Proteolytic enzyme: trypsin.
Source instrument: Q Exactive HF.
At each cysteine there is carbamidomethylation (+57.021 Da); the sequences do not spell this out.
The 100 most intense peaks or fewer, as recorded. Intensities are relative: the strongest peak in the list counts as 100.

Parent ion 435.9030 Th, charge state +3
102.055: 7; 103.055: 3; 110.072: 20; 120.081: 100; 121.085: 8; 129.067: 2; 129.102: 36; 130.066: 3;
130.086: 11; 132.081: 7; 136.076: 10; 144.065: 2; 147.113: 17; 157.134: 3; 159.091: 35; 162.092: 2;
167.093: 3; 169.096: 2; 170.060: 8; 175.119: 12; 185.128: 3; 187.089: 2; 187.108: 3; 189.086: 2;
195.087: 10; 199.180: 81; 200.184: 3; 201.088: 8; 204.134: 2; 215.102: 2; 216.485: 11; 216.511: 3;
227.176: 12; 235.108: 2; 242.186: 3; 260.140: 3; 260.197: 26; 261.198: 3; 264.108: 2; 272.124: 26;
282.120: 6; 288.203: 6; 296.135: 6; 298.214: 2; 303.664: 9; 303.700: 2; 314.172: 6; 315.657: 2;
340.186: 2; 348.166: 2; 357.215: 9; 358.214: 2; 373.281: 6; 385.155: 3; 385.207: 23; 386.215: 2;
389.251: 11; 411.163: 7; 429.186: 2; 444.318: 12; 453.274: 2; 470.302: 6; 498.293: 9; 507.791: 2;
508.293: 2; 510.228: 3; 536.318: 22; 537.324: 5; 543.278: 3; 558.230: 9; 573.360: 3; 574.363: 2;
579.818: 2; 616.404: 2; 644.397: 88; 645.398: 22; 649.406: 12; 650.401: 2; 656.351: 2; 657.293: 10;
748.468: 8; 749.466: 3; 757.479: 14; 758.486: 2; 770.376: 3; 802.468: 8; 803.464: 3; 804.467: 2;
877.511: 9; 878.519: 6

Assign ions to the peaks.
175.12 -> y(1) +R | 288.20 -> y(2) +L | 389.25 -> y(3) +T | 536.32 -> y(4) +F | 649.41 -> y(5) +I | 748.47 -> y(6) +V | 877.51 -> y(7) +E | 507.79 -> y(8) 2+ +H | 579.82 -> y(10) 2+ +SG | 235.11 -> b(2) +FS | 429.19 -> b(4) +GH | 558.23 -> b(5) +E | 657.29 -> b(6) +V | 770.38 -> b(7) +I | 264.11 -> int. SGH-H2O | 282.12 -> int. SGH | 411.16 -> int. SGHE | 102.06 -> imm. E | 110.07 -> imm. H | 120.08 -> imm. F | 121.09 -> imm. F isotope | 508.29 -> y(8) 2+ isotope | 537.32 -> y(4) isotope | 749.47 -> y(6) isotope | 878.52 -> y(7) isotope

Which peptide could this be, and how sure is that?
FSGHEVIFTLR [almost certain]
Probable second peptide in the scan: LIAEALLK, charge 2, m/z 435.79; its peaks: 147.11 -> y(1) | 227.18 -> b(2) | 260.20 -> y(2) | 298.21 -> b(3) | 373.28 -> y(3) | 444.32 -> y(4) | 498.29 -> b(5) | 573.36 -> y(5) | 644.40 -> y(6) | 757.48 -> y(7)